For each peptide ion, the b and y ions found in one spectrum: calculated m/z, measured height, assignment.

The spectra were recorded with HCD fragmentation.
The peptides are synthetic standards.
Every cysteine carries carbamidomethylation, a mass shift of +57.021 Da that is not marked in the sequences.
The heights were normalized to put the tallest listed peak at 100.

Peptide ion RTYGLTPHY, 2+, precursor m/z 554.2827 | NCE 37
182.081 3 y1
239.624 1 b4^2+
258.156 1 b2
296.166 1 b5^2+
319.140 28 y2
346.690 8 b6^2+
395.216 1 b7^2+
416.193 15 y3
421.219 2 b3
463.746 4 b8^2+
478.241 21 b4
517.241 1 y4
591.325 39 b5
630.325 2 y5
687.346 1 y6
692.373 100 b6
789.425 3 b7
926.484 2 b8

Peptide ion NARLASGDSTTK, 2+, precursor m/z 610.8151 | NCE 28
147.113 63 y1
186.087 6 b2
248.160 40 y2
342.188 10 b3
349.208 7 y3
436.240 82 y4
526.310 10 b5
695.321 9 y7
766.358 9 y8
785.390 100 b8
872.422 22 b9
879.442 8 y9
973.470 41 b10
1074.517 39 b11

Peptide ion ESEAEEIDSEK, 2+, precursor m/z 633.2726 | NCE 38
147.113 36 y1
217.082 37 b2
276.155 24 y2
296.153 1 y5^2+
346.124 10 b3
363.187 91 y3
425.195 1 y7^2+
478.214 100 y4
546.204 2 b5
591.298 62 y5
720.341 65 y6
849.384 48 y7
920.421 49 y8
1049.463 9 y9
1136.495 4 y10

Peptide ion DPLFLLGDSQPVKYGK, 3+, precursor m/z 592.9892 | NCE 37
147.113 27 y1
204.134 25 y2
213.087 58 b2
326.171 61 b3
346.211 16 y6^2+
367.198 44 y3
473.239 28 b4
495.293 40 y4
511.269 5 y9^2+
539.780 12 y10^2+
586.324 22 b5
594.361 10 y5
596.322 19 y11^2+
652.864 6 y12^2+
691.414 100 y6
699.408 9 b6
726.398 6 y13^2+
756.429 6 b7
906.504 12 y8
1078.553 30 y10
1191.637 16 y11

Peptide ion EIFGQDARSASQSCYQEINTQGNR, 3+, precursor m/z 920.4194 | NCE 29
175.119 10 y1
243.134 48 b2
346.183 39 y3
474.242 19 y4
575.282 38 b5
575.290 38 y5
689.323 100 b13^2+
689.333 100 y6
802.417 62 y7
931.459 74 y8
1035.474 24 y18^2+
1035.963 32 b18^2+
1059.518 48 y9
1075.517 16 b10
1157.017 8 y20^2+
1162.549 16 b11
1185.528 34 y21^2+
1222.581 39 y10
1259.062 38 y22^2+
1290.607 19 b12
1377.639 14 b13
1537.670 8 b14

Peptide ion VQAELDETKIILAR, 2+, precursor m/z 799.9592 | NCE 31
175.119 17 y1
228.134 100 b2
246.156 12 y2
299.171 38 b3
359.240 23 y3
407.779 1 y7^2+
428.214 26 b4
472.324 26 y4
529.814 4 y9^2+
541.298 5 b5
585.408 23 y5
586.356 10 y10^2+
650.877 18 y11^2+
656.325 5 b6
677.385 1 b12^2+
686.396 62 y12^2+
713.503 16 y6
750.425 25 y13^2+
785.368 2 b7
814.551 29 y7
886.415 3 b8
943.594 34 y8
1014.510 2 b9
1058.620 69 y9
1127.594 7 b10
1171.704 46 y10
1240.678 3 b11
1300.747 27 y11
1353.762 5 b12
1371.784 76 y12

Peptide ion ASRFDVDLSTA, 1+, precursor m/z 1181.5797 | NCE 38
159.076 14 b2
191.103 3 y2
315.178 37 b3
462.246 8 b4
577.273 100 b5
676.341 10 b6
791.368 90 b7
991.484 3 b9
1092.532 5 b10
1110.543 26 y10

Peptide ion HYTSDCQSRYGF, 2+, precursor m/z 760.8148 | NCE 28
166.086 2 y1
301.130 100 b2
402.177 8 b3
542.272 3 y4
568.233 7 b9^2+
604.236 10 b5
629.304 6 y5
649.765 3 b10^2+
678.275 6 b11^2+
692.285 3 y11^2+
757.363 5 y6
917.393 23 y7
1032.420 6 y8
1119.452 27 y9
1220.500 94 y10
1383.563 41 y11

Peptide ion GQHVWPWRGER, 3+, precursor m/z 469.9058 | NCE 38
175.119 41 y1
186.087 11 b2
323.146 23 b3
352.185 6 y5^2+
361.183 16 y3
400.712 80 y6^2+
422.215 6 b4
493.751 100 y7^2+
543.286 92 y8^2+
608.294 3 b5
611.815 36 y9^2+
703.363 3 y5
800.416 19 y6
986.495 7 y7